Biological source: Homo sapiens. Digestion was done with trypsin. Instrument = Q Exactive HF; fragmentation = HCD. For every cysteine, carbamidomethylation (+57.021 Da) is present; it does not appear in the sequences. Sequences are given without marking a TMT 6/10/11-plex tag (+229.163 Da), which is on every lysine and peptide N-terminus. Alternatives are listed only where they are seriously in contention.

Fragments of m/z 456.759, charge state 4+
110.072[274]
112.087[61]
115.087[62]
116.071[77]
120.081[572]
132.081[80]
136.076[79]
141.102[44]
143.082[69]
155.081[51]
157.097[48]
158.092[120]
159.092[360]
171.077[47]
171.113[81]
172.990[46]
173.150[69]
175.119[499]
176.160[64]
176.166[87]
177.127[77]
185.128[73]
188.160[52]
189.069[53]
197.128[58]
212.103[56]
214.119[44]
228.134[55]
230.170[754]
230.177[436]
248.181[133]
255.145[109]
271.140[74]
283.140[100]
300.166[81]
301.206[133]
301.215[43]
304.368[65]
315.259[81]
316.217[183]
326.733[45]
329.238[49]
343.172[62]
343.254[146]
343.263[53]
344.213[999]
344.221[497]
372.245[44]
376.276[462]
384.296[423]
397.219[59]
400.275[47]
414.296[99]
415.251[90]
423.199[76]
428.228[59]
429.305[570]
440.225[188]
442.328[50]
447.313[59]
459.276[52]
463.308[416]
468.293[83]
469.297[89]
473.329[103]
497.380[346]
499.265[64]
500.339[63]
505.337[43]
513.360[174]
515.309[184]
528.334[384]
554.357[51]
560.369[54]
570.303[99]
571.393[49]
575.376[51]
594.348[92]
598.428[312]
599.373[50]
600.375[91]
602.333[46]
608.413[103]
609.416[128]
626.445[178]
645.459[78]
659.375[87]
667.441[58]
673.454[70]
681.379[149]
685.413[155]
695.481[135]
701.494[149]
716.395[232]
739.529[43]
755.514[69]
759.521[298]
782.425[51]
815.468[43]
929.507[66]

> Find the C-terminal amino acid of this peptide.
The residue is lysine (K).

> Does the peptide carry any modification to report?
Nope.

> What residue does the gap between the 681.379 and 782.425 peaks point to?
Gap of 101.046 observed, consistent with residue mass 101.048 for threonine (T).

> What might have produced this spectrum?
NLAMGVNLTSMSK
Confidence: 99%

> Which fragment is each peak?
230.170 = tag ion, 271.140 = internal GVN, 316.217 = a1, 344.213 = b1, 376.276 = y1, 429.305 = a2, 463.308 = y2, 500.339 = a3, 528.334 = b3, 594.348 = y3, 659.375 = b4, 681.379 = y4, 716.395 = b5, 782.425 = y5, 815.468 = b6, 929.507 = b7

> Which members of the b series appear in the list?
b1, b3, b4, b5, b6 and b7.

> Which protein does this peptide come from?
Proliferating cell nuclear antigen (PCNA, P12004), residues 65 to 77.

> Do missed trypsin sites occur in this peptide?
No missed sites.